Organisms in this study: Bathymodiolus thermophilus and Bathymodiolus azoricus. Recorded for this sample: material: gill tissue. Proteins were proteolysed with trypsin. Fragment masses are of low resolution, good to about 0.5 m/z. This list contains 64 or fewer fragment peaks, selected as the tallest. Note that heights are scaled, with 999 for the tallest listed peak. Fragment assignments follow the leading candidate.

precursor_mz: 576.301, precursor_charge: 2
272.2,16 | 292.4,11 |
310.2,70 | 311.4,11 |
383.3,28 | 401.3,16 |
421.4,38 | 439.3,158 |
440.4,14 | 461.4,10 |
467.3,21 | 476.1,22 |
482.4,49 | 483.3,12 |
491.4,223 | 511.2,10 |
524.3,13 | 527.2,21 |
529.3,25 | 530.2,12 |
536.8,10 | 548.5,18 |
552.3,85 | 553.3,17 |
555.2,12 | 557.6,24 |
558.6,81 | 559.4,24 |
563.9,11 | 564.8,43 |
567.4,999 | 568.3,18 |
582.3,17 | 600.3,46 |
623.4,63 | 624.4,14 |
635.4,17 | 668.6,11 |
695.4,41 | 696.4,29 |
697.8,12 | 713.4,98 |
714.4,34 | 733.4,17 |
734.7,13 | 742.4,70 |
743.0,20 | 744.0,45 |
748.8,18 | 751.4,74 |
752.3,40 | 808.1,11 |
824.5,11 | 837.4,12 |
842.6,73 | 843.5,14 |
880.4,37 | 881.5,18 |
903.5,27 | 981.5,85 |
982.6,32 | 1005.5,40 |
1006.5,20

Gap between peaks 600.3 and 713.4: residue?
Gap: 113.1 | Match: leucine or isoleucine (L/I) | Residue mass: 113.1

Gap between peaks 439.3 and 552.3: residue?
The separation is 113.0, consistent with leucine or isoleucine (L/I) at residue mass 113.1.

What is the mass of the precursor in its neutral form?
Take the m/z, subtract 1.00728, multiply what remains by 2, and you get 1150.587 Da.

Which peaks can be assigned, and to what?
310.2 y2; 383.3 b4-H2O; 439.3 y3; 440.4 y3 isotope; 491.4 y8 2+; 529.3 b5; 530.2 b5 isotope; 552.3 y4; 553.3 y4 isotope; 567.4 precursor-H2O 2+; 600.3 b6; 623.4 y5; 624.4 y5 isotope; 695.4 b7-H2O; 713.4 b7; 714.4 b7 isotope; 751.4 y6; 752.3 y6 isotope; 842.6 b8; 843.5 b8 isotope; 880.4 y7; 881.5 y7 isotope; 981.5 y8; 982.6 y8 isotope; 1005.5 b9; 1006.5 b9 isotope

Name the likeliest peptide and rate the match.
GLTEQAIEYK
P(correct): 0.99

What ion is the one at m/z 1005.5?
m/z 1005.5 = b9; the first 9 residues (GLTEQAIEY), charge 1+.

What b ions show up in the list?
b5, b6, b7, b8 and b9.